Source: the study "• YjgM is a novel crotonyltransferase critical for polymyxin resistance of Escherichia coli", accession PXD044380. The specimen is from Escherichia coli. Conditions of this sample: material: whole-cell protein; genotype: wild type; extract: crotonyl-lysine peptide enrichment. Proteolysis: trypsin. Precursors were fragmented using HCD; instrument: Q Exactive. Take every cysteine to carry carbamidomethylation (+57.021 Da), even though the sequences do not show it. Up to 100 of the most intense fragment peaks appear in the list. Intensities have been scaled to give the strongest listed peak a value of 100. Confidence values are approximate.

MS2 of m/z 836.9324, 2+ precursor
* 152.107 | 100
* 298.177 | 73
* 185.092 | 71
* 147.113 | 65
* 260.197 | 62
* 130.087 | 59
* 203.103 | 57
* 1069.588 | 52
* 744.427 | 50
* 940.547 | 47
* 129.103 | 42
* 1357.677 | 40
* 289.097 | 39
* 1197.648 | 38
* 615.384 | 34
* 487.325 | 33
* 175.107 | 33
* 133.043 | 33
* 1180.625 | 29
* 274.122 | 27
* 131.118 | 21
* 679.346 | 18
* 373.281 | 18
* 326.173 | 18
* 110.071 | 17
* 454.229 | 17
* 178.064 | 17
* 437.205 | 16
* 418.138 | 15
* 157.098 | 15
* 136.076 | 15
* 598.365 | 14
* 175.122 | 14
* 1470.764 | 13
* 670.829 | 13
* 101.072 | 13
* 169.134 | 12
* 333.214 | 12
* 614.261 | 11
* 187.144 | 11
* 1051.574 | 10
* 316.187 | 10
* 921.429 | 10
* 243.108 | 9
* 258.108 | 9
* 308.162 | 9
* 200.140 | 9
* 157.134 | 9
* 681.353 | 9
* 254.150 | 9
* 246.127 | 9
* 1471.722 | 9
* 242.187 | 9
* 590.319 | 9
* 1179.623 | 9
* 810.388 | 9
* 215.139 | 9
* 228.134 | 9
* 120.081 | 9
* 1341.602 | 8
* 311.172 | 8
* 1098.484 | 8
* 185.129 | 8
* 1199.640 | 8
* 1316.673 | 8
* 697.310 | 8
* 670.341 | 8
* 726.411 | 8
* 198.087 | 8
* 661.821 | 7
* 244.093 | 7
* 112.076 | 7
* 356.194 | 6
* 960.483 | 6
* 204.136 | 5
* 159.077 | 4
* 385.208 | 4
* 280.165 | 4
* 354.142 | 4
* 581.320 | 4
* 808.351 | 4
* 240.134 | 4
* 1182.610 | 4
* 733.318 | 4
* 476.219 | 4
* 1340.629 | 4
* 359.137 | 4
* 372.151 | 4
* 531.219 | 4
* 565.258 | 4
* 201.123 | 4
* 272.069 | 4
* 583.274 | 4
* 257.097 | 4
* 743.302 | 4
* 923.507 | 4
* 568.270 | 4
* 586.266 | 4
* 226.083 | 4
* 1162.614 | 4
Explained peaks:
y1	147.11
y2	260.20
y3	373.28
y4	487.33
y5	615.38
y6	744.43
y7	940.55
y8	1069.59
y9	1197.65
y10	1357.68
y10++	679.35
y11	1470.76
b2	203.10
b3	316.19
b4	476.22
b6	733.32
y1-H2O	129.10
y1-NH3	130.09
y2-H2O	242.19
y6-H2O	726.41
y8-H2O	1051.57
y9-NH3	1180.63
y9-H2O++	590.32
y10-H2O++	670.34
y10-NH3++	670.83
b2-H2O	185.09
b3-H2O	298.18
b5-H2O	586.27
a2	175.11
int(TL-CO)	187.14
int(NI-CO)	200.14
int(TL)	215.14
int(NI)	228.13
int(QN)	243.11
int(LC-CO)	246.13
int(QE)	258.11
int(LC)	274.12
int(CQ)	289.10
int(EK(+68.03)-H2O)	308.16
int(EK(+68.03))	326.17
int(EQN-H2O)	354.14
int(QNI)	356.19
int(EQN)	372.15
int(CQE)	418.14
int(QEK(+68.03))	454.23
int(K(+68.03)EQN)	568.27
int(QEK(+68.03)E)	583.27
int(CQEK(+68.03))	614.26
immonium Q	101.07
immonium C(cam)	133.04
Leading candidate: TTLCQEK(+68.03)EQNILK
Probability correct: 90%
Modifications: crotonylation on K7
Elemental formula: C71H121N19O25S
Bond coverage: 11 of 12
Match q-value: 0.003
Peptide ends: one end was not made by the enzyme